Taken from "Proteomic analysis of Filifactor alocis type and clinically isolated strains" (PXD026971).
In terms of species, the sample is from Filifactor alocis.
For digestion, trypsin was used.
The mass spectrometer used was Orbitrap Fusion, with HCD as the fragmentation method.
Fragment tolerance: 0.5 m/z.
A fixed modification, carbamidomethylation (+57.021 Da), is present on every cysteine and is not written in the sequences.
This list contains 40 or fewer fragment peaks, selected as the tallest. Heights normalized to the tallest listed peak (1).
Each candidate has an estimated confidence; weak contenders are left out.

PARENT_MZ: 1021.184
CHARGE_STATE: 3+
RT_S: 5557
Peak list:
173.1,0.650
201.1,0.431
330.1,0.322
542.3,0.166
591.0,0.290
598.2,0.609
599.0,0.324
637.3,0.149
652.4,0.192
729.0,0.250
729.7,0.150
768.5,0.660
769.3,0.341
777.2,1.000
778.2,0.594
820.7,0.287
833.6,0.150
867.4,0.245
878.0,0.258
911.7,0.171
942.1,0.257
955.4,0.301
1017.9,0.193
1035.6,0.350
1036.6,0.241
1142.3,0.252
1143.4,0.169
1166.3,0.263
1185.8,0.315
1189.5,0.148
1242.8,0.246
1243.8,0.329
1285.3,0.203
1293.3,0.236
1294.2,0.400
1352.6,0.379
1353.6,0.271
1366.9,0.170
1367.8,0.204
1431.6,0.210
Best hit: SIEFTNSNVDEAAAFIGEADIVPEPVAKK
How sure: 90%
Chemical formula: C136H213N33O47
Monoisotopic mass: 3060.5292 Da
Bonds covered: 14 of 28
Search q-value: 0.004
Taxon: Filifactor alocis
Order taken from the database: S1-I2, N8-V9, E11-A12, A13-I16, G17-E18, A19-I21, P23-E24, P25-K29
Peak identities: 768.5 y7; 173.1 a2; 201.1 b2; 1352.6 y13; 1035.6 y20++; 769.3 y7 isotope; 330.1 b3; 1185.8 y23++; 1353.6 y13 isotope; 1166.3 y11; 878.0 y17++; 1142.3 y22++; 1242.8 y24++; 867.4 y8; 1293.3 y25++; 1431.6 y27++ or b14-H2O; 652.4 y19+++; 911.7 y26+++; 1366.9 y26++; 542.3 y5; 833.6 y16-H2O++